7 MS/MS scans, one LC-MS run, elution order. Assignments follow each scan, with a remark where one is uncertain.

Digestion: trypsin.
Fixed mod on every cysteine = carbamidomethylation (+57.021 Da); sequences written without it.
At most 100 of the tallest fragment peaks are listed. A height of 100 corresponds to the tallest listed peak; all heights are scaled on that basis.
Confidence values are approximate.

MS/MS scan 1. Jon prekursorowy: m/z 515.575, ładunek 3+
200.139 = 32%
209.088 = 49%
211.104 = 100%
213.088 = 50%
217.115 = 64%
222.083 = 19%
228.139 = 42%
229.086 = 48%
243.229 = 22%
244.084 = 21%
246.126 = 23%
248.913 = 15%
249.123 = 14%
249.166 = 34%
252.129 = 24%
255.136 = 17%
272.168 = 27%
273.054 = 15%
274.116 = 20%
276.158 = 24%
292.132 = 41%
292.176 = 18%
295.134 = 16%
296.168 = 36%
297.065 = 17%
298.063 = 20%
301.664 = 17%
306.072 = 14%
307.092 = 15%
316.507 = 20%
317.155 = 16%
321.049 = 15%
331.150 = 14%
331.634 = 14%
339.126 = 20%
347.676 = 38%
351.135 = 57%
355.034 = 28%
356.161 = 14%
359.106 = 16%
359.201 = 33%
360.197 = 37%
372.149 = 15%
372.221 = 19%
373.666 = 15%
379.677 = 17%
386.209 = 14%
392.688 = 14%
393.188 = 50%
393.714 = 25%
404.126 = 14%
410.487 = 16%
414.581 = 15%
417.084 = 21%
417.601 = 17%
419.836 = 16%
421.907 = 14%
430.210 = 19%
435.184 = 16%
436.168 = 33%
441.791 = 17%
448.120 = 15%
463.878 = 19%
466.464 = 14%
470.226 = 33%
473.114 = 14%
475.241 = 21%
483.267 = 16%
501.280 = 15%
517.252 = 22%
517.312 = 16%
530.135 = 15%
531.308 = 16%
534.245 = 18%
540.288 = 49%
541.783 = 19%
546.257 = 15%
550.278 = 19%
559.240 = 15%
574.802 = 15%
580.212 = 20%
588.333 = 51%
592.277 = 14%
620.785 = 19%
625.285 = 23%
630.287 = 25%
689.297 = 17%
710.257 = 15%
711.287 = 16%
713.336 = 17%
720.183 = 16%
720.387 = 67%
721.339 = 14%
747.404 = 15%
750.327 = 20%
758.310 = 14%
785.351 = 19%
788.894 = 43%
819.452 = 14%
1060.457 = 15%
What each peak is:
272.17,y(2)
386.21,y(3)
483.27,y(4)
540.29,y(5)
392.69,y(7)++
228.14,b(2)
470.23,b(4)
211.10,b(2)-NH3
200.14,a(2)
Leading candidate: LNNQYQPM(ox)GPNPR (prob. 0.90)
Modified residues: oxidation on M8 | Chemical formula: C65H101N21O21S

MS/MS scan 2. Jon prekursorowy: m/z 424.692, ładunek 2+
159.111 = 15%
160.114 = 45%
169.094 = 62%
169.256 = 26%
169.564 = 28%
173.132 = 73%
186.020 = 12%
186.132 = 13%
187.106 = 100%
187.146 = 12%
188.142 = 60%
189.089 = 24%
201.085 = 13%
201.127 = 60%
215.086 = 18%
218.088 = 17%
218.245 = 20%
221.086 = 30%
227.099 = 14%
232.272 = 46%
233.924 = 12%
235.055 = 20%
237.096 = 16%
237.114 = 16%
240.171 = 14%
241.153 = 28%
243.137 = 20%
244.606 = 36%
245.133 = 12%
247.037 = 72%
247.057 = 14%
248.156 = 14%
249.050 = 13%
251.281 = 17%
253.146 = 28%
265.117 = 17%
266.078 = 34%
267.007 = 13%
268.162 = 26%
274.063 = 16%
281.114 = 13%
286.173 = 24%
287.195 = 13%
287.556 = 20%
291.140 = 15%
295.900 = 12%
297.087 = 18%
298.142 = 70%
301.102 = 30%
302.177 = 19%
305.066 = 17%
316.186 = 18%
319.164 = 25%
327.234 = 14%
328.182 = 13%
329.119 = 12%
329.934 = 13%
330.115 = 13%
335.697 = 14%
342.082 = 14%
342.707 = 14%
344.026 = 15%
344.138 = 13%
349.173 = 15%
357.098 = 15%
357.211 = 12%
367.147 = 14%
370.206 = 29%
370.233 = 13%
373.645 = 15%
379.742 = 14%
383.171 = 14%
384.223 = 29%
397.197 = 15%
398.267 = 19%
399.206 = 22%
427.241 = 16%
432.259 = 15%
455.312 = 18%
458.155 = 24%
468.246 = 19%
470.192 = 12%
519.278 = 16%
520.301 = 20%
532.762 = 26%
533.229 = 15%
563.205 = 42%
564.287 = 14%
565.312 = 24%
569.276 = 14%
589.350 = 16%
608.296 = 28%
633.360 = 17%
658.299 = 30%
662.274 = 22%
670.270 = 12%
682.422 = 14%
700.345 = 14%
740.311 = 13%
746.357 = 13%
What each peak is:
266.08,y(2)
563.21,y(5)
662.27,y(6)
187.11,b(2)
286.17,b(3)
169.09,b(2)-H2O
268.16,b(3)-H2O
159.11,a(2)
Leading candidate: SVVPAECS (prob. 0.80); alternatively anything else (prob. 0.20)

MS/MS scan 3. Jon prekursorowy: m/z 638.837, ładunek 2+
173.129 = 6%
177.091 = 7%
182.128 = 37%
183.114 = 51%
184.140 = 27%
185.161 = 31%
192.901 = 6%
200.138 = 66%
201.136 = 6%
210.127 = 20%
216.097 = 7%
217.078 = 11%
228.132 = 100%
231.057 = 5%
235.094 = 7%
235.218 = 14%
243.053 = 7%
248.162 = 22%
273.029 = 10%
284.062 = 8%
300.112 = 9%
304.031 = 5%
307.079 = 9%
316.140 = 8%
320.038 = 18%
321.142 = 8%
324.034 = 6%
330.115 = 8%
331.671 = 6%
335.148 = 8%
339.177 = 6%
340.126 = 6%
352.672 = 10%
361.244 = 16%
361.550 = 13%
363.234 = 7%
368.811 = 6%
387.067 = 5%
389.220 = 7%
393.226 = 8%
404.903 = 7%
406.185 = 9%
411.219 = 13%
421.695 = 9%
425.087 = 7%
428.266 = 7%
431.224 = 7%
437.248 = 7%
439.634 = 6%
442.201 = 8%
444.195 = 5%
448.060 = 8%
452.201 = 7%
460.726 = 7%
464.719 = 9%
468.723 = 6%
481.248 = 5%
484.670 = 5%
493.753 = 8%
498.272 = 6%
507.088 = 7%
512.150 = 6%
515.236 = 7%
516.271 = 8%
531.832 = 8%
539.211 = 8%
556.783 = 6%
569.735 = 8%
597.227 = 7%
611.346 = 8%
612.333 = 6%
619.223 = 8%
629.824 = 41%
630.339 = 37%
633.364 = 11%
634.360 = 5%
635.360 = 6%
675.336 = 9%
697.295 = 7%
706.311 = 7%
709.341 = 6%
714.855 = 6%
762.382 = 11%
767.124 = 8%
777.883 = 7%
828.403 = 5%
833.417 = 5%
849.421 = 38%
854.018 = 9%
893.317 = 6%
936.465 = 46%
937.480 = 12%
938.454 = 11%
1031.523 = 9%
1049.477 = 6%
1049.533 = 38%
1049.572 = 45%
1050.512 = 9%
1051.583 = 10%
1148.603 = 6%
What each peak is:
248.16,y(2)
361.24,y(3)
633.36,y(6)
762.38,y(7)
849.42,y(8)
936.47,y(9)
1049.53,y(10)
1148.60,y(11)
228.13,b(2)
1031.52,y(10)-H2O
516.27,y(10)-H2O++
210.13,b(2)-H2O
411.22,b(4)-NH3
200.14,a(2)
629.82,precursor-H2O++
630.34,precursor-NH3++
Leading candidate: QVLSSENSALTK (prob. 0.99)
Modified residues: none | Chemical formula: C53H93N15O21

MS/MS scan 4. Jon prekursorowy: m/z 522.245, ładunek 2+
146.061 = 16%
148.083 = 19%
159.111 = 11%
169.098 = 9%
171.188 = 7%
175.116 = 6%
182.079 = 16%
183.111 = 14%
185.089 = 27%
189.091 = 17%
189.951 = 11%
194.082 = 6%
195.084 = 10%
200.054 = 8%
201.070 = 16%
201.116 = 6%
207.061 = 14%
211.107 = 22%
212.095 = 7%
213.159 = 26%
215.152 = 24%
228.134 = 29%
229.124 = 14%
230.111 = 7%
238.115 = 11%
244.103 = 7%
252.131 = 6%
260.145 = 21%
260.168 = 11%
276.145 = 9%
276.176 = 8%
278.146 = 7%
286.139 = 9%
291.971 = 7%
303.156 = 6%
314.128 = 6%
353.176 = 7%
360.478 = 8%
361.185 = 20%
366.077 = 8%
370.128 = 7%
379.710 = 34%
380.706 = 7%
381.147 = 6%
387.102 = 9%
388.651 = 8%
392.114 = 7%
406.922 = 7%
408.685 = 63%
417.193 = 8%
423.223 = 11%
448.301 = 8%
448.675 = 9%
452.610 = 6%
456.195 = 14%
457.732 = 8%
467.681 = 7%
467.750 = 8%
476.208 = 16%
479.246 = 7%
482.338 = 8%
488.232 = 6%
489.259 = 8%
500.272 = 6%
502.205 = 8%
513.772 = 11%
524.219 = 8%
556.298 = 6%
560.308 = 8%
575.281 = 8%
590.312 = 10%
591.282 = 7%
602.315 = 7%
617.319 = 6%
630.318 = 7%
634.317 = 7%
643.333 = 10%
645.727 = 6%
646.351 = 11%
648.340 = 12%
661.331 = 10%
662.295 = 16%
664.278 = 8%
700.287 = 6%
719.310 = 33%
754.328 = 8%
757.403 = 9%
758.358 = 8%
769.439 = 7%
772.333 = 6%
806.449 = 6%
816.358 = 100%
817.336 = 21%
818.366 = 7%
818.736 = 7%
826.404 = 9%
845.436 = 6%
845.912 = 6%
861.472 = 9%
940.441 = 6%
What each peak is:
175.12,y(1)
361.19,y(3)
476.21,y(4)
662.30,y(5)
719.31,y(6)
816.36,y(7)
408.69,y(7)++
228.13,b(2)
211.11,b(2)-NH3
Leading candidate: LNPGWDGER (prob. 0.99)
Modified residues: none | Chemical formula: C45H66N14O15

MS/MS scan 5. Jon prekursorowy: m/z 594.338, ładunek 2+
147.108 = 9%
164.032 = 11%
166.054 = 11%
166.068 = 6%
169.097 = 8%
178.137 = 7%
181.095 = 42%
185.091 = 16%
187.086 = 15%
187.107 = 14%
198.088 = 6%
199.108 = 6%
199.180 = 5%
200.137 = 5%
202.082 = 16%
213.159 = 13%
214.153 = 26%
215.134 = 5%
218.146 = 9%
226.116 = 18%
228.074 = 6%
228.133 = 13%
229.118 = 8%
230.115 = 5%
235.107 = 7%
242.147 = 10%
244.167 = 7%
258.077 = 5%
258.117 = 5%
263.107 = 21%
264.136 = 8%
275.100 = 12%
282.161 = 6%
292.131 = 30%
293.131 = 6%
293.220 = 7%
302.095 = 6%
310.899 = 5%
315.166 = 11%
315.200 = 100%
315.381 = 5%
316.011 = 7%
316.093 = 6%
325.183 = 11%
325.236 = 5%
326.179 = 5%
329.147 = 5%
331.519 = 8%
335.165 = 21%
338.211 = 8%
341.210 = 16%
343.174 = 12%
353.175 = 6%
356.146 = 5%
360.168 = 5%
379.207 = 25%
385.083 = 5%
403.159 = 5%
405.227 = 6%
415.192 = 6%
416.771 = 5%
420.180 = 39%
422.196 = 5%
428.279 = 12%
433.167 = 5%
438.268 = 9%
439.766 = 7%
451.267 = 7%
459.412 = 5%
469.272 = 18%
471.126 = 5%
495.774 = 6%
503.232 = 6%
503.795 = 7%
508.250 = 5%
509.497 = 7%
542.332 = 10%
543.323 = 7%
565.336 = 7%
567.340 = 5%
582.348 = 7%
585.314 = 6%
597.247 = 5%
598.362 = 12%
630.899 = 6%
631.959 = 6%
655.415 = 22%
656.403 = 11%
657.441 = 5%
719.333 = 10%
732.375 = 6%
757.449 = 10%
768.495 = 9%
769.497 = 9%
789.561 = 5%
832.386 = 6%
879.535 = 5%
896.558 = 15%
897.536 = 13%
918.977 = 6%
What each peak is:
218.15,y(2)
315.20,y(3)
428.28,y(4)
542.33,y(5)
655.42,y(6)
768.50,y(7)
896.56,y(8)
292.13,b(2)
420.18,b(3)
200.14,y(2)-H2O
879.54,y(8)-NH3
275.10,b(2)-NH3
403.16,b(3)-NH3
264.14,a(2)
438.27,LNIP internal
469.27,QILN internal
Leading candidate: YQQILNIPAK (prob. 0.99)
Modified residues: none | Chemical formula: C55H90N14O15

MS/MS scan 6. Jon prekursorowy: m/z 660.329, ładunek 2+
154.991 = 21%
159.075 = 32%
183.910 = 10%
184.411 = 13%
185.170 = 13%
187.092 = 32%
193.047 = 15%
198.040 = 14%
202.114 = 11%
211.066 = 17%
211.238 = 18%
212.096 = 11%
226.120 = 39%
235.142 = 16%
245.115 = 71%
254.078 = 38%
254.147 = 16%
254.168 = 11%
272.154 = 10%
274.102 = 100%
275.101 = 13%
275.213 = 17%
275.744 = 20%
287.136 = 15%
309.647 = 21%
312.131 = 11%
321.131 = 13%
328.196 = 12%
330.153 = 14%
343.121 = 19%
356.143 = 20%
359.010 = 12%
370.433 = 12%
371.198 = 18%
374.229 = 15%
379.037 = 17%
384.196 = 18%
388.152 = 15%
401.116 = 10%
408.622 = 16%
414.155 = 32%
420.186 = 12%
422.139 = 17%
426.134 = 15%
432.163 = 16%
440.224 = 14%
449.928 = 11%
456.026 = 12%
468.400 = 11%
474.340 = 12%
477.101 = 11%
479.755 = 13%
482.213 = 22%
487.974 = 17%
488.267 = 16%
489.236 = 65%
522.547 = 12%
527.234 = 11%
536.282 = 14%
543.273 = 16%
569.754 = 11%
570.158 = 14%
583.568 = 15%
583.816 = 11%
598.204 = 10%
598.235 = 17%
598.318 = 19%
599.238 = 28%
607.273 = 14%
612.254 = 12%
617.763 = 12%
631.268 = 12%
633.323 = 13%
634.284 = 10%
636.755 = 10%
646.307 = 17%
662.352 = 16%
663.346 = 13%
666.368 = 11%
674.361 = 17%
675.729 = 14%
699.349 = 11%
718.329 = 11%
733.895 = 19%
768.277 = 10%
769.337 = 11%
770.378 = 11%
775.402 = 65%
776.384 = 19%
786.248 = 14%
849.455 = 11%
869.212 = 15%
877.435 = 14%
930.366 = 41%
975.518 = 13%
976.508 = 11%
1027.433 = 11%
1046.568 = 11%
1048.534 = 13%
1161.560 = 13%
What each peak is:
674.36,y(5)
775.40,y(6)
975.52,y(8)
488.27,y(8)++
1046.57,y(9)
159.08,b(2)
274.10,b(3)
646.31,b(7)
479.76,y(8)-NH3++
414.16,b(5)-H2O
Leading candidate: SADASLTWNNLK (prob. 0.90)
Modified residues: none | Chemical formula: C57H90N16O20

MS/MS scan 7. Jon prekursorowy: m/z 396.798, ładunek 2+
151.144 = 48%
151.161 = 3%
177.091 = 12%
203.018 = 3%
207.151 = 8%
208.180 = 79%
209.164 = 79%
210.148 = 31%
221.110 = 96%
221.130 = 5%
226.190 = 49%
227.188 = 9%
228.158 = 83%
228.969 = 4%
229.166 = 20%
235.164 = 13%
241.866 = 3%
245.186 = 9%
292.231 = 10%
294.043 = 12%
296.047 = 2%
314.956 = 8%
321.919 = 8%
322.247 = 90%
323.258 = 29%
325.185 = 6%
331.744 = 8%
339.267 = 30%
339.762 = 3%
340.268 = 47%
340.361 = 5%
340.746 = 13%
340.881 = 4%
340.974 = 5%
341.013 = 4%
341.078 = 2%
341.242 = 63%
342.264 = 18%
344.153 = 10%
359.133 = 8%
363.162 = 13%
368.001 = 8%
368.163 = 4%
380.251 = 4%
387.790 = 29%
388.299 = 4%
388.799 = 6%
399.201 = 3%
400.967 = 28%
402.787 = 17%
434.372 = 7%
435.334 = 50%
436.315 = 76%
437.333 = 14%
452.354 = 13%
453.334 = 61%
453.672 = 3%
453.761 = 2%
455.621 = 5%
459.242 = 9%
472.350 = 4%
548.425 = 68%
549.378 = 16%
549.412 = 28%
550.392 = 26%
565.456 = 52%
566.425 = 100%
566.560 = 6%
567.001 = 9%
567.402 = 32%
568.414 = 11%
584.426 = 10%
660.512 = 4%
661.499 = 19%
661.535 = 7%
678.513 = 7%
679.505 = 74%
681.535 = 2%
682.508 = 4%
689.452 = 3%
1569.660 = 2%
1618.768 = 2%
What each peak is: -
Leading candidate: no confident match